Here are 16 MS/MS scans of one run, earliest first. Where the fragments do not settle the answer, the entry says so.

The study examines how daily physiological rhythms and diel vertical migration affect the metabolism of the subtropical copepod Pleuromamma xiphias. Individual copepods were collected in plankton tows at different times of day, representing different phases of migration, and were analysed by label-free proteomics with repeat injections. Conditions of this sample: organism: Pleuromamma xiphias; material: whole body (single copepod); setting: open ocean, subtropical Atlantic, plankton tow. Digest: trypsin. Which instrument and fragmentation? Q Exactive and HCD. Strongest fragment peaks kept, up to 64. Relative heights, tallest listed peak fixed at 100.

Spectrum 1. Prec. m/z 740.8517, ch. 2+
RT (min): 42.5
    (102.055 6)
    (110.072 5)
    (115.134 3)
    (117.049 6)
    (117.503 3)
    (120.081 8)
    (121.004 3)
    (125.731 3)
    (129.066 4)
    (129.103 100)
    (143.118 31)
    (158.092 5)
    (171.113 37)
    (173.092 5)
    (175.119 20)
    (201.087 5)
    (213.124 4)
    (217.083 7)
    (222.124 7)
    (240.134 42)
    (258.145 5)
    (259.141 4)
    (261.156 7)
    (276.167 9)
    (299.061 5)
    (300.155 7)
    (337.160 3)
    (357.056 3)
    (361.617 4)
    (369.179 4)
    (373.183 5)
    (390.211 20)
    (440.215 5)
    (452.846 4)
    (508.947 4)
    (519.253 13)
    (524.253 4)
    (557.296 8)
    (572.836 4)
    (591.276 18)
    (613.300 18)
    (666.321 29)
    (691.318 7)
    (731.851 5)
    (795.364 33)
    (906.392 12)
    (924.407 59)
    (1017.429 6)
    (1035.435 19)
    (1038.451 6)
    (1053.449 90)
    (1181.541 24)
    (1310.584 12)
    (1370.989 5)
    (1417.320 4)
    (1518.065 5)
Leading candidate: none found

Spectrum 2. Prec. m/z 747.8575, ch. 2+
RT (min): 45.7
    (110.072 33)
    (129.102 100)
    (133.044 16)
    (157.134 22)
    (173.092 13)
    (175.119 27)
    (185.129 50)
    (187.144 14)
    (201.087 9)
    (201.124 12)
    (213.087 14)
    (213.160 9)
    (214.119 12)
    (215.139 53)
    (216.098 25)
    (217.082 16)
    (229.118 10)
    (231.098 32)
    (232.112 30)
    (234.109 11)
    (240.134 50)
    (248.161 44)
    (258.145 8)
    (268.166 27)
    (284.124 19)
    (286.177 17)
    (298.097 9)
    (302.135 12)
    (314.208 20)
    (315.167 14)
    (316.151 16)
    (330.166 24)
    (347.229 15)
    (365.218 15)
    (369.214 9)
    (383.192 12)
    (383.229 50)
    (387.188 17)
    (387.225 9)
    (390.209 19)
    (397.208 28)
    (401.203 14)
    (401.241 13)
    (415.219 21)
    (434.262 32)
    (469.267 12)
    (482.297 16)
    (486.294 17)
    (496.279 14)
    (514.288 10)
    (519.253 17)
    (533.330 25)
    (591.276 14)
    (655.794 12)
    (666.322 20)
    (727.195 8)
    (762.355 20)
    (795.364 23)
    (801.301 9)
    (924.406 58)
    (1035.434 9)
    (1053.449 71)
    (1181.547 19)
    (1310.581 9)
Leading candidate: unassigned

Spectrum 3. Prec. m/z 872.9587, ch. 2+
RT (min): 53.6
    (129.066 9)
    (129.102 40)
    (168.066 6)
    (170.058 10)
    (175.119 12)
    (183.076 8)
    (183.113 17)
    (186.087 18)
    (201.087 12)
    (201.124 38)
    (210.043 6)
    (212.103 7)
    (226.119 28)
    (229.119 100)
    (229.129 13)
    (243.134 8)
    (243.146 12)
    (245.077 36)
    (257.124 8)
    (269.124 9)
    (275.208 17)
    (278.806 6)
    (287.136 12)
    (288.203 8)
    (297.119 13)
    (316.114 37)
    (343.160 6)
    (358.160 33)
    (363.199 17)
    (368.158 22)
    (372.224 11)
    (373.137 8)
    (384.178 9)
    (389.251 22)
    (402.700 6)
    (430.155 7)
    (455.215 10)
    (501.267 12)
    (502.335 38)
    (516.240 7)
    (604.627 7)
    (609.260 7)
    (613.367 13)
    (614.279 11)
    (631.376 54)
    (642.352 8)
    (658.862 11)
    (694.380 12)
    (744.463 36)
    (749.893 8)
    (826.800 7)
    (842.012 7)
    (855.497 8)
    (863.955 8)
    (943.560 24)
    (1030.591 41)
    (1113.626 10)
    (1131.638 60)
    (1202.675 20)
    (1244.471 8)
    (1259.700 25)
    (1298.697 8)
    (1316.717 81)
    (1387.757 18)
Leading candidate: unidentified

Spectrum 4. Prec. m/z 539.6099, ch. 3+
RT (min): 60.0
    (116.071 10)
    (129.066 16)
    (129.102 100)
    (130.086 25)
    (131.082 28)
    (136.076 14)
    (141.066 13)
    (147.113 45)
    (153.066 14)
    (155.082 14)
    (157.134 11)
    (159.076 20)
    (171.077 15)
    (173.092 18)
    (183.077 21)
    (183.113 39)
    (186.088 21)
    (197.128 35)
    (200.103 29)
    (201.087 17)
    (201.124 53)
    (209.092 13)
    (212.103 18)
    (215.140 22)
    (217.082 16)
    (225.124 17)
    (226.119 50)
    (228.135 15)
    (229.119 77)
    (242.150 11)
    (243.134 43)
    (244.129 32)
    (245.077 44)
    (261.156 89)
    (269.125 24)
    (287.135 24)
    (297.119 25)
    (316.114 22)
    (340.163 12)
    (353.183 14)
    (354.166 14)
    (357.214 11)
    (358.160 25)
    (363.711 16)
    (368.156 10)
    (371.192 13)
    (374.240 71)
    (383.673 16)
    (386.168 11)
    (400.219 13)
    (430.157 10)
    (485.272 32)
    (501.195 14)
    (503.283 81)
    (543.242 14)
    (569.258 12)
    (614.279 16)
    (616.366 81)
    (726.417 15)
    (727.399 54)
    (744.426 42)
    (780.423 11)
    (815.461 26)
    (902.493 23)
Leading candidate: unknown

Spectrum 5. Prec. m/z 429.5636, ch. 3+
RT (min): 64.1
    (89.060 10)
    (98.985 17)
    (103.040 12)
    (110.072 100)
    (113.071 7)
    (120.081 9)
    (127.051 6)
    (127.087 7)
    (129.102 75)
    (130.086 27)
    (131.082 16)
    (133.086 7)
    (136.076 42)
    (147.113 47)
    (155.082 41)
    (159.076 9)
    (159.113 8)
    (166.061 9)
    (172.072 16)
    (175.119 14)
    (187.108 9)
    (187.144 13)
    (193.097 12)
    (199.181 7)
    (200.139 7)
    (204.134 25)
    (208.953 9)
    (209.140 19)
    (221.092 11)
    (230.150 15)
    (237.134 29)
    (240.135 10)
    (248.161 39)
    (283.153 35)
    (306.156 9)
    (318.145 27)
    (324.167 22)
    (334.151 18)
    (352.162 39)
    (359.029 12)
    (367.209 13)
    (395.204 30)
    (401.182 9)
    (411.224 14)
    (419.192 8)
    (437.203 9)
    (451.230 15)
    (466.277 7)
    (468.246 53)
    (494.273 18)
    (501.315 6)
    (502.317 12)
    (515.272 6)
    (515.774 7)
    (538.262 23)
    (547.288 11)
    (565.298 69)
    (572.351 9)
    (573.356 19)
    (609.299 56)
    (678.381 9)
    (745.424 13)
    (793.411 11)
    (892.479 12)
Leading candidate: none found

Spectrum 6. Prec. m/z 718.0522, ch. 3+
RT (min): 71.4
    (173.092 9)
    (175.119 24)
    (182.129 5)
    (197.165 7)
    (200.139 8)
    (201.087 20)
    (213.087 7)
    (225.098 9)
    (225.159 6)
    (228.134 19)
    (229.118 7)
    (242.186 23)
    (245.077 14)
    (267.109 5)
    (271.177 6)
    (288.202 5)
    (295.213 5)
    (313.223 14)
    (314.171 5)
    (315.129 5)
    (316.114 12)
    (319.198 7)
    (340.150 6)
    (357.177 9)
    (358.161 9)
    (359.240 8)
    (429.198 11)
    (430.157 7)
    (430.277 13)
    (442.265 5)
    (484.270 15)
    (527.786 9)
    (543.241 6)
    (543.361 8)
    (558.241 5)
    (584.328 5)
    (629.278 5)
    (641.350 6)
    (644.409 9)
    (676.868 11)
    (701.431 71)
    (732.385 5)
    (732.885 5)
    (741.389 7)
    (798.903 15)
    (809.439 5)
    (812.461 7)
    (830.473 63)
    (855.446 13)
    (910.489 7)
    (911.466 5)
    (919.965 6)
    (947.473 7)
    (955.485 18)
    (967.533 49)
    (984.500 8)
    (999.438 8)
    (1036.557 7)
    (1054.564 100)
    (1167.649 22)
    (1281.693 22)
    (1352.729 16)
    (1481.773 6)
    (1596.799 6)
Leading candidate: AKLDELEAALHQSKEELAR as its M+1 isotope
Match confidence: 85%
Also possible: none found
Molecular formula: C92H155N27O32
Intensity explained: 20%
Interpreted peaks: 175.119: y1+, 182.129: b2-H2O+, 200.139: b2+, 295.213: b3-H2O+, 313.223: b3+, 314.171: int LEA, 340.150: int LDE-H2O, 358.161: int LDE, 359.240: y3+, 641.350: y11++, 676.868: y12++, 732.385: y13-H2O++, 732.885: y13-H2O++ iso1, 741.389: y13++, 919.965: y16++, 1281.693: y11+, 1352.729: y12+, 1481.773: y13+

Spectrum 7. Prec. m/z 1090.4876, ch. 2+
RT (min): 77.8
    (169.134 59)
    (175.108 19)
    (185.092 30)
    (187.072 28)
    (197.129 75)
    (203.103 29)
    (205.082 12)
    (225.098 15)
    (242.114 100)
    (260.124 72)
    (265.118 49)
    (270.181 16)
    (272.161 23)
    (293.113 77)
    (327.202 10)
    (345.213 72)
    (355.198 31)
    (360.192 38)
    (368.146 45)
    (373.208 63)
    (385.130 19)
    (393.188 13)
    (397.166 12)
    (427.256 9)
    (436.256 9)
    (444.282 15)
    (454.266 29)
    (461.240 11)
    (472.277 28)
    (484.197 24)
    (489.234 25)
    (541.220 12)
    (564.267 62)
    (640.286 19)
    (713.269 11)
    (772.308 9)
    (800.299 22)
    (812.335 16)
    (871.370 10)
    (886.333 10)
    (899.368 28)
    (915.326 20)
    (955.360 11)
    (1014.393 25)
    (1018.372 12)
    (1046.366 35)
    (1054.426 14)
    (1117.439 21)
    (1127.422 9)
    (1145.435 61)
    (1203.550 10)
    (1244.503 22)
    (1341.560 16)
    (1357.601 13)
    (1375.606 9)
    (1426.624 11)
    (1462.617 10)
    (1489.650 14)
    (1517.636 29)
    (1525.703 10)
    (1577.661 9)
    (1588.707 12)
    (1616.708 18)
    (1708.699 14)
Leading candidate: TTGLVC(+57.02)DSGDGVSHMVPVYEG
Match confidence: 90%
Also possible: none found
Molecular formula: C91H142N24O34S2
Precursor mass error: +2.1 ppm
Intensity explained: 50%
Interpreted peaks: 175.108: a2+, 185.092: b2-H2O+, 187.072: y2-H2O+, 203.103: b2+, 205.082: y2+, 242.114: b3-H2O+, 260.124: b3+, 270.181: int GLV, 272.161: int TGL, 345.213: a4+, 355.198: b4-H2O+, 360.192: int PVY, 368.146: y3+, 373.208: b4+, 444.282: a5+, 454.266: b5-H2O+, 472.277: b5+, 489.234: int PVYE, 564.267: y5+, 1489.650: a15+, 1517.636: b15+, 1588.707: a16+, 1616.708: b16+, 1708.699: y16+

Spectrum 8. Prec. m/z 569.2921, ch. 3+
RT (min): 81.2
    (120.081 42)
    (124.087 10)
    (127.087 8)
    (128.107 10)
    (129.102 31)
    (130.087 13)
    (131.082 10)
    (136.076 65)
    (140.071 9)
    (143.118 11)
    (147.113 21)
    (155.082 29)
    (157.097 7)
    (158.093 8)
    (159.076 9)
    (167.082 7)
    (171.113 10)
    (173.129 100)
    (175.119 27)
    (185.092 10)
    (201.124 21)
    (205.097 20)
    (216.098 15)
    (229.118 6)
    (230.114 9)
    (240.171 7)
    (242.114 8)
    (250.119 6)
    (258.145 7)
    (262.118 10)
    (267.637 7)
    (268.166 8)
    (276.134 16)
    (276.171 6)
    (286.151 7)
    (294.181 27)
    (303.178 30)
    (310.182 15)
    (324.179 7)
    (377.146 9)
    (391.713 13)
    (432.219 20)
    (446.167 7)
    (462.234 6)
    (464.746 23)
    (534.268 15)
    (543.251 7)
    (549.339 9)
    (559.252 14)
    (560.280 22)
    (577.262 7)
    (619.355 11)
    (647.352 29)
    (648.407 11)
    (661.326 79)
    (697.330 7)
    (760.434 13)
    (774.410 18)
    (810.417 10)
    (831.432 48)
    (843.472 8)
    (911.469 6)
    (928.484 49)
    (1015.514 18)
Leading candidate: SIDGFGLSPGITQEQR as its M+1 isotope
Match confidence: 99%
Also possible: none found
Molecular formula: C73H117N21O26
Intensity explained: 62%
Interpreted peaks: 120.081: imm. F, 127.087: int PG-CO, 143.118: int GL-CO, 155.082: int PG, 157.097: int SP-CO, 158.093: y1-NH3+, 167.082: int SP-H2O, 171.113: int GL, 173.129: a2+, 175.119: y1+, 185.092: int SP, 201.124: b2+, 205.097: int GF, 229.118: int ID, 230.114: int TQ, 242.114: int SPG, 258.145: int GLS, 262.118: int GFG, 268.166: int PGI, 286.151: y2-NH3+, 303.178: y2+, 377.146: int DGFG, 432.219: y3+, 464.746: y8++, 543.251: y4-NH3+, 559.252: b6-H2O+, 560.280: y4+, 577.262: b6+, 661.326: y5+, 774.410: y6+, 831.432: y7+, 928.484: y8+, 1015.514: y9+

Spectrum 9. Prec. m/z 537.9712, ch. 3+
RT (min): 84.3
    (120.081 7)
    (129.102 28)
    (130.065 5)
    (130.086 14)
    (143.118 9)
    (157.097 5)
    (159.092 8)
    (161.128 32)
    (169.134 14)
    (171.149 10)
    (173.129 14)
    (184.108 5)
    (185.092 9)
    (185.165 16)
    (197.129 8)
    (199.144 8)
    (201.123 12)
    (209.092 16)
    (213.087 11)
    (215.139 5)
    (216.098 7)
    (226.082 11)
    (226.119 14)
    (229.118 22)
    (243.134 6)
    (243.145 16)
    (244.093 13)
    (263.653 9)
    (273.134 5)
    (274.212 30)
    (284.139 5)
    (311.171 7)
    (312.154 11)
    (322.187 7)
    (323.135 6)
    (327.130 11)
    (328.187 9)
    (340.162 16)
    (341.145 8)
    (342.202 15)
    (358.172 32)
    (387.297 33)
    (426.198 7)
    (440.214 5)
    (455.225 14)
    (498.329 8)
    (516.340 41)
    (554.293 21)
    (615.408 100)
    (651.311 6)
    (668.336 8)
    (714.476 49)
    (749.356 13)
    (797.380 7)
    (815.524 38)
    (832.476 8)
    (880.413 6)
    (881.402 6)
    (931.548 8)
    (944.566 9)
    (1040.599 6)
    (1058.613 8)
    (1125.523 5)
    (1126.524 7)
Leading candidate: no confident match

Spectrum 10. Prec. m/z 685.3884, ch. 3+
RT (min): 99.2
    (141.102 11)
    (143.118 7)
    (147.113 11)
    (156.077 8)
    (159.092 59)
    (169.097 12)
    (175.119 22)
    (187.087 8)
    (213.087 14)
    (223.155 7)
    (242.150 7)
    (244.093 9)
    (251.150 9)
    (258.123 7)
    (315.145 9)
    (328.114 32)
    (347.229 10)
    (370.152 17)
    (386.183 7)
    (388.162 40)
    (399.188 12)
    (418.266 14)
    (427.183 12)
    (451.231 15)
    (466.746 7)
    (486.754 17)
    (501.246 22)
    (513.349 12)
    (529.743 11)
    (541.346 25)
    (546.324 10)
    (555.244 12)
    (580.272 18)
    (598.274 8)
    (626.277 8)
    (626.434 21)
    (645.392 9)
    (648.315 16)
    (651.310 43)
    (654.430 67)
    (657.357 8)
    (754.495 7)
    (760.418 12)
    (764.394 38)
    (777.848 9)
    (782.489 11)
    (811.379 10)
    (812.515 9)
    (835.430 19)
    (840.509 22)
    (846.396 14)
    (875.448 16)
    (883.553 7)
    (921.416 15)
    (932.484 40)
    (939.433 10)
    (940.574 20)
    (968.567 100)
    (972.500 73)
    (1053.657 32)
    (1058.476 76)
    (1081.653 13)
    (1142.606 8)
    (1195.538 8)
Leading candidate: RTGLIIWAGLPDDVQASLK as its M+1 isotope
Match confidence: 99%
Also possible: none found
Molecular formula: C93H153N25O27
Intensity explained: 51%
Interpreted peaks: 147.113: y1+, 159.092: imm. W, 242.150: int AGL, 315.145: int WAG, 328.114: int PDD, 347.229: y3+, 418.266: y4+, 427.183: int PDDV, 486.754: y9++, 513.349: a5+, 541.346: b5+, 546.324: y5+, 555.244: int PDDVQ, 626.277: int PDDVQA, 626.434: a6+, 645.392: y6+, 654.430: b6+, 760.418: y7+, 812.515: a7+, 840.509: b7+, 875.448: y8+, 940.574: a9+, 968.567: b9+, 972.500: y9+, 1053.657: a10+, 1081.653: b10+, 1142.606: y11+

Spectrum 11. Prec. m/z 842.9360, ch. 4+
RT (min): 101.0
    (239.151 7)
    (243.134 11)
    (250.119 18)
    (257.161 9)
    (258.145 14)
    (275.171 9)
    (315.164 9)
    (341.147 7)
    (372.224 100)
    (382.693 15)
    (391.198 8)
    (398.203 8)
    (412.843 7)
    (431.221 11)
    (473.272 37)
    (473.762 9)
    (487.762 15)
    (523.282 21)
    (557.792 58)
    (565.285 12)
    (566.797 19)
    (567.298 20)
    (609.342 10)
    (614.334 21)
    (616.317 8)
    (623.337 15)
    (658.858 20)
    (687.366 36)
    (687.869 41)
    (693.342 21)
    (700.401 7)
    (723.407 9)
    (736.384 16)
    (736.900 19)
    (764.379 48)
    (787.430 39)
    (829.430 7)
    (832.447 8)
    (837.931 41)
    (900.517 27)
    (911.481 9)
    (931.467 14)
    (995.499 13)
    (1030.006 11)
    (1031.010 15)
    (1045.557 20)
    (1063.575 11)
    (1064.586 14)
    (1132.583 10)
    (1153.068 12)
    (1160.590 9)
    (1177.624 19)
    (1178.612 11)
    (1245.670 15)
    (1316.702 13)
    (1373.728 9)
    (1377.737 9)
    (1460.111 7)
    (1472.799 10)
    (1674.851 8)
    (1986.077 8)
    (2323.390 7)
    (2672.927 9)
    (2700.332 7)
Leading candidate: VDRGHQAPLASLAGVSDWESLNYLSNITPQK as its M+2 isotope
Match confidence: 99%
Also possible: none found
Molecular formula: C148H232N42O48
Intensity explained: 82%
Interpreted peaks: 257.161: y2-H2O+, 258.145: y2-NH3+, 275.171: y2+, 315.164: int SLN, 372.224: y3+, 382.693: b7++, 391.198: int LNY, 431.221: b8++, 473.272: y4+, 487.762: b9++, 523.282: b10++, 557.792: b11-H2O++, 565.285: b5+, 566.797: b11++, 567.298: b11++ iso1, 614.334: b12-H2O++, 623.337: b12++, 658.858: b13++, 687.366: b14++, 687.869: b14++ iso1, 693.342: b6+, 700.401: y6+, 736.384: a7+, 736.900: b15++, 764.379: b7+, 787.430: y7+, 837.931: b17++, 900.517: y8+, 995.499: b19++, 1030.006: b20-H2O++, 1045.557: b10+, 1063.575: y9+, 1064.586: y9+ iso1, 1132.583: b11+, 1153.068: y21-NH3++, 1160.590: y10-NH3+, 1177.624: y10+, 1245.670: b12+, 1316.702: b13+, 1373.728: b14+, 1377.737: y12+, 1472.799: b15+, 1674.851: b17+

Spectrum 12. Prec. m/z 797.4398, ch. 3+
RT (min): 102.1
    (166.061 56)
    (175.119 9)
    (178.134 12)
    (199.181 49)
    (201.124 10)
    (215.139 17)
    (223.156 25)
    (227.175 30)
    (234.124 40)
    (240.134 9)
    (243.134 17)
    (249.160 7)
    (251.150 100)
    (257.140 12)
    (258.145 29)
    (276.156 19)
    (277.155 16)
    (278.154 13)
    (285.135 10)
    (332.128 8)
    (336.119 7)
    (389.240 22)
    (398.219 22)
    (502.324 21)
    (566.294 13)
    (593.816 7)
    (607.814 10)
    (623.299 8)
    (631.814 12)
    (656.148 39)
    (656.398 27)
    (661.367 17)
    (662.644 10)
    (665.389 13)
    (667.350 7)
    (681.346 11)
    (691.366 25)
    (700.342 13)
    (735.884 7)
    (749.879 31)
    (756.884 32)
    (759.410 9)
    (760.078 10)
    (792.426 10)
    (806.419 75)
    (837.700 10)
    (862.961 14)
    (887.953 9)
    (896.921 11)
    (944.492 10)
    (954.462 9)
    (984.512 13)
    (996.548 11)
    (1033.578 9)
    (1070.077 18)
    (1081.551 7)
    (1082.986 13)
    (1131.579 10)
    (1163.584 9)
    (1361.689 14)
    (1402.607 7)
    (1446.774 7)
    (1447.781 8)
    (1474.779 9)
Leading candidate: IHFQISGKLASADIENYLLEK as its M+1 isotope
Match confidence: 70%
Also possible: none found
Interpreted peaks: 223.156: a2+, 251.150: b2+, 258.145: y2-H2O+, 276.156: y2+, 389.240: y3+, 398.219: b3+, 502.324: y4+, 665.389: y5+, 862.961: b16++, 944.492: b17++, 996.548: y18++, 1070.077: y19++

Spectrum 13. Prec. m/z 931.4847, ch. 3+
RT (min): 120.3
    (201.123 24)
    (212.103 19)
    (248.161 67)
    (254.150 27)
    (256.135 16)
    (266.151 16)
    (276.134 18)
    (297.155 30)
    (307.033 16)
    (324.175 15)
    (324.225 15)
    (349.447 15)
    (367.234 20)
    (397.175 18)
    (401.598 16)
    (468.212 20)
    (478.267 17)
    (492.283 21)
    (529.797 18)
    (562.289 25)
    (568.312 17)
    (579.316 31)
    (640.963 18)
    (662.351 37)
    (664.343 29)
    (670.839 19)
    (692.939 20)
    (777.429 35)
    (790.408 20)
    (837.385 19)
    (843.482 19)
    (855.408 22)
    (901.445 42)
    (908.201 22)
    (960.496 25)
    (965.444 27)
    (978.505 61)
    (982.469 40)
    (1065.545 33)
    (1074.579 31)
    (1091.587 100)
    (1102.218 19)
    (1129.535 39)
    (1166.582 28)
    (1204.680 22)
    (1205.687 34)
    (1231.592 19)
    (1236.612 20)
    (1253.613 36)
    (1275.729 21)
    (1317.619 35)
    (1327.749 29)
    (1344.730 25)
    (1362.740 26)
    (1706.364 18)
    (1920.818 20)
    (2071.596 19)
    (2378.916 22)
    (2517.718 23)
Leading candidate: KYSVWIGGSILASLSTFQQM(+15.99)W(+31.99)ITK
Match confidence: 90%
Also possible: none found
Molecular formula: C129H198N30O37S
Precursor mass error: +2.4 ppm
Intensity explained: 55%
Interpreted peaks: 201.123: int SI, 248.161: y2+, 276.134: int FQ, 478.267: b4+, 562.289: y4-NH3+, 579.316: y4+, 662.351: y5-CH4SO+, 664.343: b5+, 777.429: b6+, 790.408: y6-CH4SO+, 837.385: y6-NH3+, 960.496: b9-H2O+, 965.444: y7-NH3+, 978.505: b9+, 982.469: y7+, 1065.545: y8-CH4SO+, 1074.579: b10-NH3+, 1091.587: b10+, 1129.535: y8+, 1166.582: y9-CH4SO+, 1204.680: b11+, 1253.613: y10-CH4SO+, 1317.619: y10+, 1344.730: b13-H2O+, 1362.740: b13+

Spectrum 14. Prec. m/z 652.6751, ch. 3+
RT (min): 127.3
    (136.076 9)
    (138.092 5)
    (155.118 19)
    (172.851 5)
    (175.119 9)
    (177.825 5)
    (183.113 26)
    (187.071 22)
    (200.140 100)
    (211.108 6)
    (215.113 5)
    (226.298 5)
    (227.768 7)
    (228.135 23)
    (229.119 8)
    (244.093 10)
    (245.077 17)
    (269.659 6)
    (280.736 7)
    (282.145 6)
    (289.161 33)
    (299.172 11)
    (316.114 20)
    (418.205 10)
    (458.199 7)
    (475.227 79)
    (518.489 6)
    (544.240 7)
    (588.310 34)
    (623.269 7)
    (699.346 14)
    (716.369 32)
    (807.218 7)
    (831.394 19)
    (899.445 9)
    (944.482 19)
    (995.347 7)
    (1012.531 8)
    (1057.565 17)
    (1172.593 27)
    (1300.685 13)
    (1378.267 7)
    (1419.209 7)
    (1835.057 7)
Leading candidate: unassigned

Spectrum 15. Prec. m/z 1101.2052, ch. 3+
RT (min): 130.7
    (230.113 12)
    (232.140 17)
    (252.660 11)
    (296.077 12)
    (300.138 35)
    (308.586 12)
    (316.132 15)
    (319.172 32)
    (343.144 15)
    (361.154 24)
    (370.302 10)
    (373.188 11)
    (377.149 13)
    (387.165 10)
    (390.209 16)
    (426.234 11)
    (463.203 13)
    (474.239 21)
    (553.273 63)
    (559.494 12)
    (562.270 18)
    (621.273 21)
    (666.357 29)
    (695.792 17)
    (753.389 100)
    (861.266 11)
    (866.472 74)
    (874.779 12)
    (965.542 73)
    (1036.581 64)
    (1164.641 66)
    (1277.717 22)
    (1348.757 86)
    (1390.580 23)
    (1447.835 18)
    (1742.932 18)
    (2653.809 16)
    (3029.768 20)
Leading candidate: MTQIM(+15.99)FETFNMPAMYVAIQAVLSLYASGR as its M+2 isotope
Match confidence: 80%
Also possible: MTQIMFETFNM(+15.99)PAMYVAIQAVLSLYASGR as its M+2 isotope (10%)
Interpreted peaks (best match): 230.113: int TQ, 232.140: y2+, 300.138: int MPA, 319.172: y3+, 343.144: b3-H2O+, 361.154: b3+, 373.188: y4-NH3+, 390.209: y4+, 463.203: int PAMY, 474.239: b4+, 553.273: y5+, 562.270: int PAMYV, 621.273: b5+, 666.357: y6+, 753.389: y7+, 866.472: y8+, 965.542: y9+, 1036.581: y10+, 1164.641: y11+, 1277.717: y12+, 1348.757: y13+, 1390.580: b11+, 1447.835: y14+

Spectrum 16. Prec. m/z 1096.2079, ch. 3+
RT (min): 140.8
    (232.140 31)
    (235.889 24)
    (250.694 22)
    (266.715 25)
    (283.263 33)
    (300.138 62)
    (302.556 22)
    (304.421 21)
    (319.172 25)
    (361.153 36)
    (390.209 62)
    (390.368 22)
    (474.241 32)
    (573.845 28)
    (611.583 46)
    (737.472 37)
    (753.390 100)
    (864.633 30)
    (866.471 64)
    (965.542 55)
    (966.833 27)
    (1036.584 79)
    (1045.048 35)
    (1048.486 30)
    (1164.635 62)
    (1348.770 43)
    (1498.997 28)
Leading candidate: MTQIMFETFTMPAM(+15.99)YVAIQAVLSLYASGR
Match confidence: 35%
Also possible: MTQIMFETFTM(+15.99)PAMYVAIQAVLSLYASGR (35%); MTQIM(+15.99)FETFTMPAMYVAIQAVLSLYASGR (15%)
Interpreted peaks (best match): 232.140: y2+, 300.138: int MPA, 319.172: y3+, 361.153: b3+, 390.209: y4+, 474.241: b4+, 753.390: y7+, 866.471: y8+, 965.542: y9+, 1036.584: y10+, 1164.635: y11+, 1348.770: y13+